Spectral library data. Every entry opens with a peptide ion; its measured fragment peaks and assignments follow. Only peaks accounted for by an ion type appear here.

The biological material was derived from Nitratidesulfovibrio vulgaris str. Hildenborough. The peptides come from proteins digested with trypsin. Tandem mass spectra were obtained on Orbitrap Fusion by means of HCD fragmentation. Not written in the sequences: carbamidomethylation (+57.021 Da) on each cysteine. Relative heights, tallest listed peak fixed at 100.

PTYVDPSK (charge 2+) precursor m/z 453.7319
129.103=10 y1-H2O
136.076=8 imm. Y
147.113=14 y1
171.114=26 a2
181.098=9 b2-H2O
199.109=29 b2
234.146=15 y2
313.188=12 y3-H2O
331.199=100 y3
378.169=9 internal-YVD
446.227=14 y4
545.295=9 y5
576.269=11 b5
708.361=12 y6
809.411=39 y7
Confidence: confident